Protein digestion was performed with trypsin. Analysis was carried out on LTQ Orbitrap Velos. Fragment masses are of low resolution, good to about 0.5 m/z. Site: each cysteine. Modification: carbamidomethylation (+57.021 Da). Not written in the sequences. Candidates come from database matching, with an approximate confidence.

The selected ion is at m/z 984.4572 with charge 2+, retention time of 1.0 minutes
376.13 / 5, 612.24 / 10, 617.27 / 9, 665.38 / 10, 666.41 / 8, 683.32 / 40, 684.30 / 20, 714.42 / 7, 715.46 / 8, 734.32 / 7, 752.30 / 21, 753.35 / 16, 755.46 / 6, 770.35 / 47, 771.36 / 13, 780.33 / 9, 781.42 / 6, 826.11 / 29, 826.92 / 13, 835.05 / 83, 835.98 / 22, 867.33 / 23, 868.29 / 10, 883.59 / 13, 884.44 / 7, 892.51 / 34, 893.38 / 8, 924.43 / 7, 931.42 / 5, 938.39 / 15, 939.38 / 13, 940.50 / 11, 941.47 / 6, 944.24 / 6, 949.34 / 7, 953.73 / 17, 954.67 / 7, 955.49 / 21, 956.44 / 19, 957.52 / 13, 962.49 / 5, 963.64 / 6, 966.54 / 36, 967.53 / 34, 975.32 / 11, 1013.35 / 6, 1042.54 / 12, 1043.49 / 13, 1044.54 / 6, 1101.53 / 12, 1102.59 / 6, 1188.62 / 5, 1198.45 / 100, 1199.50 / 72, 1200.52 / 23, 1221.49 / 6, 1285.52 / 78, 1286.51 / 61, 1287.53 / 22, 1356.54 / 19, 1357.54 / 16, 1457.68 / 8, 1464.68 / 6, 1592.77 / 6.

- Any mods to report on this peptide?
  Nope.

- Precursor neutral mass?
  From (m/z − 1.00728) × 2 we get 1966.900 Da.

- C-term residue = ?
  Histidine (H).

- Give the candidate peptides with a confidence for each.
  LADPNTASPYASYLQYGH
Chance of being right: 99%

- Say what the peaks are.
  y3 376.13 | y5 617.27 | y6 780.33 | y8 938.39 | y10 1198.45 | y11 1285.52 | y12 1356.54 | y13 1457.68 | y15^2 835.05 | y16^2 892.51 | b6 612.24 | b7 683.32 | b8 770.35 | b12 1188.62 | b14 1464.68 | b15 1592.77 | b7-H2O 665.38 | b8-H2O 752.30 | b10-NH3 1013.35 | y7 or b9 867.33 | y9 or b11 1101.53 | parent-H2O^2 975.32 | b7 M+1 684.30 | b8 M+1 771.36 | y6 M+1 781.42 | y10 M+1 1199.50 | y11 M+1 1286.51 | y12 M+1 1357.54